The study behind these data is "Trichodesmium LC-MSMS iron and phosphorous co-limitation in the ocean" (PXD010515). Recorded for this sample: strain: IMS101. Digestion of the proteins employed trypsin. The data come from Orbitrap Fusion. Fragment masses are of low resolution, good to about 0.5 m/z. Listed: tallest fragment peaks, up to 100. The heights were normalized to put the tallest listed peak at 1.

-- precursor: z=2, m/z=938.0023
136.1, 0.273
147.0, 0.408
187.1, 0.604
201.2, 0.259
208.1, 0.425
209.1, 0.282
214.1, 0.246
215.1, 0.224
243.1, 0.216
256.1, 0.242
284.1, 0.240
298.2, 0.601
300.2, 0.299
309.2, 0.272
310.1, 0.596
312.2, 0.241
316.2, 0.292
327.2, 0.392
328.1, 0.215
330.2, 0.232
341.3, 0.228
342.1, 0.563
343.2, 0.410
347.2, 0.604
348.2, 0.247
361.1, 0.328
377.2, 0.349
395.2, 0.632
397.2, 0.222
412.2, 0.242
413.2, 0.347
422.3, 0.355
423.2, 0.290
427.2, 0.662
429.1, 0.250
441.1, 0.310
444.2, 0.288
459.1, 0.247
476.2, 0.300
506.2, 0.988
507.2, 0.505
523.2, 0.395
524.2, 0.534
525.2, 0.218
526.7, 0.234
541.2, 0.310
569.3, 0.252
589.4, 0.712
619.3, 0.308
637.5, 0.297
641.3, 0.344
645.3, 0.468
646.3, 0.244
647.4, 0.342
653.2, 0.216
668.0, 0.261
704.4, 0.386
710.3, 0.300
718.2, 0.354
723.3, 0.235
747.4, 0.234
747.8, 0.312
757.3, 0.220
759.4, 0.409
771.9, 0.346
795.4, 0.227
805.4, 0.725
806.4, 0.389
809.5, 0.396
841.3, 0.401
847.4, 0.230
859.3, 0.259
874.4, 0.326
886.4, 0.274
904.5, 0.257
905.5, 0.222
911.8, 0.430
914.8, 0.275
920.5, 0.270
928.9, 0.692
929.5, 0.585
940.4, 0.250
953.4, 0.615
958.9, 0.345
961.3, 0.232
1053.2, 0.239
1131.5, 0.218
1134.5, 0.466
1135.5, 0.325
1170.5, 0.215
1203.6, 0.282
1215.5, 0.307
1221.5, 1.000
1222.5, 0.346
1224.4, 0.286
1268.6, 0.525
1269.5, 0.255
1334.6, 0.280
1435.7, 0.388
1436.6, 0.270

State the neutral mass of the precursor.
1873.990 Da; that is (m/z − 1.00728) times 2.

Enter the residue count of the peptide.
Residues: 17.

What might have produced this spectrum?
QPTITISTEVTDLETVK (99%)

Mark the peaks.
- 147.0: y1
- 347.2: y3
- 476.2: y4
- 589.4: y5
- 704.4: y6
- 805.4: y7
- 904.5: y8
- 1134.5: y10
- 1221.5: y11
- 1334.6: y12
- 668.0: y12++
- 1435.7: y13
- 327.2: b3
- 541.2: b5
- 330.2: y3-NH3
- 459.1: y4-NH3
- 1203.6: y11-H2O
- 208.1: b2-H2O
- 309.2: b3-H2O
- 310.1: b3-NH3
- 422.3: b4-H2O
- 523.2: b5-H2O
- 524.2: b5-NH3
- 723.3: b7-H2O
- 1268.6: b12-H2O
- 412.2: a4
- 928.9: precursor-H2O++
- 525.2: b5-NH3 isotope
- 806.4: y7 isotope
- 1135.5: y10 isotope
- 1222.5: y11 isotope
- 1436.6: y13 isotope

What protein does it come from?
histidine kinase (Tery_3575, Q10YL5), residues 403 to 419 (not unique: other genes encoding it, 1).

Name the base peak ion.
m/z 1221.5 corresponds to y11, i.e. the last 11 residues (STEVTDLETVK), charge 1+.